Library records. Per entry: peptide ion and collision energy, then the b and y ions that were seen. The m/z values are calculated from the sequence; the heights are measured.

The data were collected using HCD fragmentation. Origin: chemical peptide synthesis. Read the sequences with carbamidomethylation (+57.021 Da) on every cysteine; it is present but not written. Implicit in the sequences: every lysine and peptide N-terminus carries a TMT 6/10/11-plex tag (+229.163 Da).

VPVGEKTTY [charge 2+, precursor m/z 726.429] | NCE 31
Mz 329.239 Int 65 [b1]
Mz 525.360 Int 2 [b3]
Mz 534.845 Int 3 [b6(2+)]
Mz 562.313 Int 11 [y8(2+)]
Mz 585.368 Int 3 [b7(2+)]
Mz 635.892 Int 5 [b8(2+)]
Mz 711.424 Int 2 [b5]
Mz 741.434 Int 9 [y4]
Mz 870.477 Int 2 [y5]
Mz 927.498 Int 12 [y6]
Mz 1026.567 Int 4 [y7]
Mz 1123.620 Int 100 [y8]

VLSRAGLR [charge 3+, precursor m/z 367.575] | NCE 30
Mz 173.116 Int 2 [y3(2+)]
Mz 175.119 Int 95 [y1]
Mz 208.634 Int 5 [y4(2+)]
Mz 286.685 Int 5 [y5(2+)]
Mz 288.203 Int 11 [y2]
Mz 329.239 Int 79 [b1]
Mz 330.201 Int 4 [y6(2+)]
Mz 343.232 Int 33 [b4(2+)]
Mz 345.224 Int 52 [y3]
Mz 386.743 Int 30 [y7(2+)]
Mz 407.261 Int 52 [b6(2+)]
Mz 416.262 Int 100 [y4]
Mz 442.323 Int 55 [b2]
Mz 463.803 Int 49 [b7(2+)]
Mz 529.355 Int 24 [b3]
Mz 772.479 Int 5 [y7]
Mz 813.514 Int 4 [b6]

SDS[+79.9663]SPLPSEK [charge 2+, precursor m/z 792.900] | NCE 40
Mz 317.202 Int 15 [b1]
Mz 376.276 Int 43 [y1]
Mz 432.229 Int 64 [b2]
Mz 505.318 Int 13 [y2]
Mz 592.350 Int 10 [y3]
Mz 689.403 Int 100 [y4]
Mz 802.487 Int 5 [y5]
Mz 899.540 Int 17 [y6]
Mz 986.572 Int 5 [y7]

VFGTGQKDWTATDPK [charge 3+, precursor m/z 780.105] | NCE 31
Mz 329.239 Int 11 [b1]
Mz 376.276 Int 11 [y1]
Mz 473.328 Int 100 [y2]
Mz 646.374 Int 37 [b8(2+)]
Mz 739.414 Int 5 [b9(2+)]
Mz 760.440 Int 5 [y5]
Mz 789.938 Int 5 [b10(2+)]
Mz 825.456 Int 5 [b11(2+)]
Mz 933.494 Int 84 [b13(2+)]
Mz 1005.538 Int 11 [y14(2+)]
Mz 1047.567 Int 11 [y7]

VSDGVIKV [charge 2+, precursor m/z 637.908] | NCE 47
Mz 329.239 Int 58 [b1]
Mz 344.252 Int 5 [y4(2+)]
Mz 416.271 Int 22 [b2]
Mz 475.344 Int 57 [y2]
Mz 531.298 Int 100 [b3]
Mz 588.319 Int 78 [b4]
Mz 588.428 Int 29 [y3]
Mz 687.387 Int 71 [b5]
Mz 744.518 Int 23 [y5]
Mz 800.472 Int 21 [b6]
Mz 859.545 Int 5 [y6]
Mz 946.577 Int 12 [y7]

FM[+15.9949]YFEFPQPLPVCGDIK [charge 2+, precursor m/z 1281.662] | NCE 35
Mz 376.276 Int 52 [y1]
Mz 377.239 Int 25 [b1]
Mz 489.360 Int 88 [y2]
Mz 524.274 Int 13 [b2]
Mz 604.387 Int 9 [y3]
Mz 661.408 Int 18 [y4]
Mz 687.337 Int 10 [b3]
Mz 726.908 Int 2 [y11(2+)]
Mz 821.439 Int 31 [y5]
Mz 834.406 Int 12 [b4]
Mz 920.507 Int 3 [y6]
Mz 963.448 Int 37 [b5]
Mz 1017.560 Int 100 [y7]
Mz 1110.517 Int 29 [b6]
Mz 1130.644 Int 6 [y8]
Mz 1207.570 Int 3 [b7]
Mz 1227.697 Int 58 [y9]
Mz 1335.628 Int 9 [b8]
Mz 1355.755 Int 2 [y10]
Mz 1452.808 Int 40 [y11]
Mz 1545.765 Int 3 [b10]
Mz 1599.877 Int 7 [y12]
Mz 1728.919 Int 2 [y13]

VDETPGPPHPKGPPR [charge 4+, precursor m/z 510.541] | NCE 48
Mz 175.119 Int 16 [y1]
Mz 272.172 Int 3 [y2]
Mz 329.239 Int 21 [b1]
Mz 339.877 Int 3 [y7(3+)]
Mz 369.224 Int 7 [y3]
Mz 392.256 Int 4 [y5(2+)]
Mz 404.579 Int 1 [y9(3+)]
Mz 426.246 Int 13 [y4]
Mz 440.782 Int 86 [y6(2+)]
Mz 444.266 Int 100 [b2]
Mz 509.311 Int 20 [y7(2+)]
Mz 557.838 Int 27 [y8(2+)]
Mz 573.308 Int 64 [b3]
Mz 606.364 Int 9 [y9(2+)]
Mz 634.875 Int 10 [y10(2+)]
Mz 674.356 Int 30 [b4]
Mz 683.401 Int 4 [y11(2+)]
Mz 771.409 Int 2 [b5]
Mz 783.504 Int 2 [y5]
Mz 828.430 Int 19 [b6]
Mz 880.557 Int 24 [y6]
Mz 1017.616 Int 3 [y7]
Mz 1114.668 Int 6 [y8]

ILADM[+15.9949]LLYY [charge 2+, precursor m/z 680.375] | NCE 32
Mz 182.081 Int 7 [y1]
Mz 343.254 Int 3 [b1]
Mz 345.145 Int 26 [y2]
Mz 456.338 Int 7 [b2]
Mz 527.375 Int 7 [b3]
Mz 642.402 Int 34 [b4]
Mz 789.438 Int 99 [b5]
Mz 902.522 Int 100 [b6]
Mz 1015.606 Int 49 [b7]
Mz 1178.669 Int 2 [b8]

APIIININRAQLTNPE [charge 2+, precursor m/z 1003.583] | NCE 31
Mz 245.113 Int 41 [y2]
Mz 301.207 Int 100 [b1]
Mz 359.156 Int 9 [y3]
Mz 398.260 Int 4 [b2]
Mz 460.204 Int 1 [y4]
Mz 511.344 Int 14 [b3]
Mz 573.288 Int 1 [y5]
Mz 617.895 Int 5 [b9(2+)]
Mz 624.428 Int 17 [b4]
Mz 653.414 Int 2 [b10(2+)]
Mz 717.443 Int 7 [b11(2+)]
Mz 737.512 Int 10 [b5]
Mz 773.985 Int 7 [b12(2+)]
Mz 824.509 Int 11 [b13(2+)]
Mz 851.555 Int 5 [b6]
Mz 853.483 Int 2 [y15(2+)]
Mz 881.530 Int 47 [b14(2+)]
Mz 928.485 Int 1 [y8]
Mz 930.057 Int 4 [b15(2+)]
Mz 964.639 Int 3 [b7]
Mz 1042.528 Int 4 [y9]
Mz 1078.682 Int 1 [b8]
Mz 1155.612 Int 2 [y10]
Mz 1269.655 Int 7 [y11]
Mz 1382.739 Int 6 [y12]
Mz 1433.879 Int 1 [b11]
Mz 1495.823 Int 3 [y13]
Mz 1705.960 Int 7 [y15]

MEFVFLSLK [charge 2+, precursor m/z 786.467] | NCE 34
Mz 361.211 Int 45 [b1]
Mz 376.276 Int 100 [y1]
Mz 489.360 Int 52 [y2]
Mz 490.253 Int 96 [b2]
Mz 576.392 Int 96 [y3]
Mz 637.322 Int 75 [b3]
Mz 689.476 Int 53 [y4]
Mz 736.390 Int 91 [b4]
Mz 836.544 Int 89 [y5]
Mz 883.459 Int 78 [b5]
Mz 935.613 Int 35 [y6]
Mz 996.543 Int 57 [b6]
Mz 1082.681 Int 38 [y7]
Mz 1083.575 Int 29 [b7]
Mz 1211.724 Int 36 [y8]

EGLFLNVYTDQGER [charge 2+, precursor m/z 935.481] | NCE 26
Mz 175.119 Int 25 [y1]
Mz 359.213 Int 26 [b1]
Mz 361.183 Int 4 [y3]
Mz 416.234 Int 10 [b2]
Mz 489.242 Int 100 [y4]
Mz 529.318 Int 30 [b3]
Mz 604.269 Int 5 [y5]
Mz 676.387 Int 25 [b4]
Mz 705.316 Int 7 [y6]
Mz 789.471 Int 20 [b5]
Mz 868.380 Int 15 [y7]
Mz 903.514 Int 65 [b6]
Mz 967.448 Int 8 [y8]
Mz 1002.582 Int 25 [b7]
Mz 1081.491 Int 19 [y9]
Mz 1165.646 Int 11 [b8]
Mz 1194.575 Int 17 [y10]
Mz 1341.643 Int 20 [y11]
Mz 1381.720 Int 51 [b10]
Mz 1454.727 Int 4 [y12]
Mz 1511.749 Int 17 [y13]
Mz 1695.843 Int 8 [b13]

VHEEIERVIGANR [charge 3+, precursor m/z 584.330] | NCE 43
Mz 175.119 Int 100 [y1]
Mz 233.652 Int 20 [b2(2+)]
Mz 289.162 Int 7 [y2]
Mz 298.174 Int 37 [b3(2+)]
Mz 329.239 Int 63 [b1]
Mz 360.199 Int 5 [y3]
Mz 362.695 Int 80 [b4(2+)]
Mz 393.241 Int 25 [y7(2+)]
Mz 417.220 Int 57 [y4]
Mz 419.237 Int 11 [b5(2+)]
Mz 457.762 Int 4 [y8(2+)]
Mz 466.298 Int 65 [b2]
Mz 483.758 Int 9 [b6(2+)]
Mz 514.304 Int 26 [y9(2+)]
Mz 530.305 Int 55 [y5]
Mz 561.809 Int 28 [b7(2+)]
Mz 578.825 Int 23 [y10(2+)]
Mz 595.340 Int 32 [b3]
Mz 611.343 Int 15 [b8(2+)]
Mz 629.373 Int 46 [y6]
Mz 643.347 Int 16 [y11(2+)]
Mz 667.885 Int 5 [b9(2+)]
Mz 696.396 Int 27 [b10(2+)]
Mz 711.876 Int 30 [y12(2+)]
Mz 724.383 Int 49 [b4]
Mz 731.914 Int 8 [b11(2+)]
Mz 788.936 Int 20 [b12(2+)]
Mz 837.467 Int 11 [b5]
Mz 966.509 Int 6 [b6]

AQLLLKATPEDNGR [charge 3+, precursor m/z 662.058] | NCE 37
Mz 175.119 Int 27 [y1]
Mz 301.207 Int 18 [b1]
Mz 346.183 Int 100 [y3]
Mz 429.266 Int 27 [b2]
Mz 461.210 Int 18 [y4]
Mz 542.350 Int 18 [b3]
Mz 563.392 Int 45 [b6(2+)]
Mz 598.910 Int 36 [b7(2+)]
Mz 608.828 Int 9 [y9(2+)]
Mz 649.434 Int 73 [b8(2+)]
Mz 655.434 Int 27 [b4]
Mz 665.370 Int 18 [y10(2+)]
Mz 687.306 Int 36 [y6]
Mz 721.912 Int 9 [y11(2+)]
Mz 762.482 Int 9 [b10(2+)]
Mz 768.518 Int 9 [b5]
Mz 778.454 Int 9 [y12(2+)]
Mz 788.353 Int 18 [y7]
Mz 819.995 Int 55 [b11(2+)]
Mz 842.483 Int 9 [y13(2+)]
Mz 859.390 Int 18 [y8]
Mz 905.527 Int 18 [b13(2+)]